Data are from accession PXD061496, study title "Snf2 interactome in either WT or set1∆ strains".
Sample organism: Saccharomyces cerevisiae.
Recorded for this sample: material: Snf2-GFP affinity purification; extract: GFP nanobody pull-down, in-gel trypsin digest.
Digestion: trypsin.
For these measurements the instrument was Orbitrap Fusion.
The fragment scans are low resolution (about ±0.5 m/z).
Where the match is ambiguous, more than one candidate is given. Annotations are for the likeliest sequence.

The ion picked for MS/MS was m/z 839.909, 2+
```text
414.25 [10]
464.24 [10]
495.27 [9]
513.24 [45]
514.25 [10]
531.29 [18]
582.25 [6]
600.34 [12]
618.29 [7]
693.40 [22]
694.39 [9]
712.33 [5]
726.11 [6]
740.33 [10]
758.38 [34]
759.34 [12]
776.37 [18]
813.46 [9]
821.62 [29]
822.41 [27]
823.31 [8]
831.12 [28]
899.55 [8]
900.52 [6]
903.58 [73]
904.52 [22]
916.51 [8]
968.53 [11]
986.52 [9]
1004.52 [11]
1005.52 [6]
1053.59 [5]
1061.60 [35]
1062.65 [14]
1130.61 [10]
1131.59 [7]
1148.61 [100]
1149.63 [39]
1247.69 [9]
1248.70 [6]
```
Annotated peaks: y4 at 464.24, y6 +TQ at 693.40, y8 +PI at 903.58, y9 +T at 1004.52, y10 +G at 1061.60, y11 +S at 1148.61, y12 +V at 1247.69, b5 at 531.29, b6 +S at 618.29, b8 +GT at 776.37, b10 +PI at 986.52, y11-H2O at 1130.61, b4-H2O at 414.25, b5-H2O at 513.24, b6-H2O at 600.34, b8-H2O at 758.38, b10-H2O at 968.53, prec-H2O^2+ at 831.12, y6 M+1 at 694.39, y8 M+1 at 904.52, y9 M+1 at 1005.52, y10 M+1 at 1062.65, y11 M+1 at 1149.63, y12 M+1 at 1248.70
Peptide: N(deam)SQTVSGTPITQTESK
Confidence: about even, 60%
Alternatives: NSQ(deam)TVSGTPITQTESK (less likely, 30%)
The doubt is over which residue is modified.
Protein's organism: Saccharomyces cerevisiae